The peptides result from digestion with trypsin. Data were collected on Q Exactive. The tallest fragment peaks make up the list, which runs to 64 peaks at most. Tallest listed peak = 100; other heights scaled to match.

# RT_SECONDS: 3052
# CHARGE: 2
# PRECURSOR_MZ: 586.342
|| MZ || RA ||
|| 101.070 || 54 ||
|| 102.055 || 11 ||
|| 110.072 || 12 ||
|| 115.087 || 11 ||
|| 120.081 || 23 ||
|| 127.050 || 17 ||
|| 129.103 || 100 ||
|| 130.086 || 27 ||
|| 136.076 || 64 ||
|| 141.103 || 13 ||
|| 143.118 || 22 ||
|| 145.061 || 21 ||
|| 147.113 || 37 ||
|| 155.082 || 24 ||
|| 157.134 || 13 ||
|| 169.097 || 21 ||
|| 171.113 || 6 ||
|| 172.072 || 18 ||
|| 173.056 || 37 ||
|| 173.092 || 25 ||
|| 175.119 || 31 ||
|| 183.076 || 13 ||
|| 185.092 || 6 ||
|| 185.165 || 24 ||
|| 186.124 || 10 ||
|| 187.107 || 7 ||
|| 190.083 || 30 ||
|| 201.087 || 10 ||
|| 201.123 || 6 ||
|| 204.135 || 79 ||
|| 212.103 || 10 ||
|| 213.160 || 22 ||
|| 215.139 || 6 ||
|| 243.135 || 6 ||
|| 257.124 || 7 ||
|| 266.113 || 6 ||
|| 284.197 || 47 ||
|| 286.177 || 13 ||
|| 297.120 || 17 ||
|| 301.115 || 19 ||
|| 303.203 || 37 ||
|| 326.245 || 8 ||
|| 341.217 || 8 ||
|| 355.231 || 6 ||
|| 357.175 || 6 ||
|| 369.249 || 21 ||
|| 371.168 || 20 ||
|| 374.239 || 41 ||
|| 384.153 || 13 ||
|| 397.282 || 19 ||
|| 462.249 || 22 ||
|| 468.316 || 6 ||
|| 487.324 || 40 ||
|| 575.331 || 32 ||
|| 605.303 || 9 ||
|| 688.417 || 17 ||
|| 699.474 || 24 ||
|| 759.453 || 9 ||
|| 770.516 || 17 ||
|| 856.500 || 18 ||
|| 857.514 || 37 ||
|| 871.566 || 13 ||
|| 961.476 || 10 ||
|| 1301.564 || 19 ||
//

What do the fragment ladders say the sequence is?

Precursor: m/z 586.342; charge: 2+; neutral mass: 1170.669 Da.

y series, C-terminal end first, starting from the mass of water plus a proton (19.018):
y1 147.113: +128.095 = K
y2 204.135: +57.022 = G
y3 303.203: +99.068 = V
y4 374.239: +71.036 = A
y5 487.324: +113.085 = L/I
y7 699.474: +212.150 = maybe L/I + V; order not shown
y8 770.516: +71.042 = A
y9 871.566: +101.050 = T
The whole peptide (MH+) lies 300.11 above the last y ion, matching maybe H + Y, or N + W; order not shown

In the b series, reading runs from the N-terminus and begins at a proton (1.007):
b2 173.056: +172.049 = maybe D + G; order not shown
b3 301.115: +128.059 = Q

Combined: [gap 172.049]QTA[gap 212.150]LAVGK. These steps give only the mass of each gap. Any L could be I.

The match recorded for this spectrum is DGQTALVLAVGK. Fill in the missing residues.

- DG: calculated 172.048, observed 172.049
- LV: calculated 212.152, observed 212.150
Calculated mass 1170.661 Da; observed 1170.669 Da.

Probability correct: 0.90
Fragment ions: Imm-Q 101.070, y1-H2O 129.103, y1-NH3 130.086, a2 145.061, y1 147.113, b2 173.056, y2-H2O 186.124, y2-NH3 187.107, y2 204.135, ALV internal 284.197, y3-NH3 286.177, b3 301.115, y3 303.203, LVL internal 326.245, LAVG internal 341.217, y4 374.239, b4-H2O 384.153, ALVL internal 397.282, y5 487.324, y7 699.474, y8 770.516, y9 871.566
Probably mixed in: EANPAILGMVR (2+), giving y1 175.119, b2 201.087, y4 462.249, y5 575.331, y6 688.417, y7 759.453